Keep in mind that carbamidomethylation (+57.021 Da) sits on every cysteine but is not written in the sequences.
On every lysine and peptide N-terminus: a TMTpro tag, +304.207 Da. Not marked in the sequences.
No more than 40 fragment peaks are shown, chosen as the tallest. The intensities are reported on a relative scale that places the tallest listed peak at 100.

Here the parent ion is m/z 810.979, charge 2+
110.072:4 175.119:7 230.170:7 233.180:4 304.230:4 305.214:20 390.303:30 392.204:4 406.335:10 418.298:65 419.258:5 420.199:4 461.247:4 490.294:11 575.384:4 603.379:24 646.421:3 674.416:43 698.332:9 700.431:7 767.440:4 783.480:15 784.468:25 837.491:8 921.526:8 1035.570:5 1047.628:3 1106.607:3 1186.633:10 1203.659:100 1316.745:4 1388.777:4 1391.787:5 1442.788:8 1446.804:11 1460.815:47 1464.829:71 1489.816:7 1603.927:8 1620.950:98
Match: LPANHPLLTGQR
Est. probability: 99%
Mods: only the fixed ones
Theoretical neutral mass: 1619.9432 Da
Matched intensity: 57%
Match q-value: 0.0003
Residues whose order the peaks leave open: P6-L7, T9-Q11
Explained peaks:
110.072 4 immonium H
175.119 7 y1
230.170 7 ?
233.180 4 ?
304.230 4 ?
305.214 20 cleaved tag
390.303 30 a1
392.204 4 ?
406.335 10 ?
418.298 65 b1
419.258 5 ?
420.199 4 internal PANH
461.247 4 y4
490.294 11 ?
575.384 4 ?
603.379 24 ?
646.421 3 ?
674.416 43 ?
698.332 9 ?
700.431 7 b4
767.440 4 y7-17
783.480 15 ?
784.468 25 y7
837.491 8 b5
921.526 8 y8
1035.570 5 y9
1047.628 3 b7
1106.607 3 y10
1186.633 10 y11-17
1203.659 100 y11
1316.745 4 ?
1388.777 4 ?
1391.787 5 ?
1442.788 8 ?
1446.804 11 ?
1460.815 47 ?
1464.829 71 ?
1489.816 7 ?
1603.927 8 ?
1620.950 98 parent

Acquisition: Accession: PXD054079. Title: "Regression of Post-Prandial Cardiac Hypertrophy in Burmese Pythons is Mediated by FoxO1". Taxon: Python bivittatus. Sample details: material: heart ventricle tissue; mixed: pooled feeding timepoints (TMT multiplex). Digestion enzyme: trypsin. Acquisition was done on Q Exactive HF-X. Processing: isotope clusters collapsed and converted to charge 1; other peaks left as measured.